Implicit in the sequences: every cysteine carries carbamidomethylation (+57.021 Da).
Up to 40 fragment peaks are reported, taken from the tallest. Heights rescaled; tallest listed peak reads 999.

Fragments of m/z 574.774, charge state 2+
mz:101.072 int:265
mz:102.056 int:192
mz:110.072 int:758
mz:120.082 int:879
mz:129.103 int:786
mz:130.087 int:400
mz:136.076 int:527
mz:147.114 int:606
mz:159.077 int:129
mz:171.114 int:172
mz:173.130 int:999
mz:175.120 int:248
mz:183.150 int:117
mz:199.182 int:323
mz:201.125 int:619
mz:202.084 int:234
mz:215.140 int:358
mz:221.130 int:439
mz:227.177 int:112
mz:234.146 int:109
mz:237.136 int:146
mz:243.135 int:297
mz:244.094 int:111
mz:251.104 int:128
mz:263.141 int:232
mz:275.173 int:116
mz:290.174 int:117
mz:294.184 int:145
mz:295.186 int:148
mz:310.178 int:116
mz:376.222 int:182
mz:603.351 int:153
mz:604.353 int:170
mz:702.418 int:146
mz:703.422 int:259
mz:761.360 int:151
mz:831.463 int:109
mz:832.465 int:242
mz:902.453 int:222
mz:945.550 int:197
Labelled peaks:
- 147.114: y1
- 275.173: y2
- 761.360: y6
- 202.084: b2
- 129.103: y1-18
- 130.087: y1-17
- 101.072: Imm-Q
- 110.072: Imm-H
- 120.082: Imm-F
Sequence: SNSVSHDFQK
Assignment confidence: weak, 50%
Runners-up: none of these (weak, 50%)

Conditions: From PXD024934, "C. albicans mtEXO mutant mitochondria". The biological material was derived from Candida albicans. Sample details: material: isolated mitochondria; extract: FASP trypsin digest. The proteins underwent trypsin digestion. Instrument: LTQ Orbitrap Elite (fragmentation by HCD).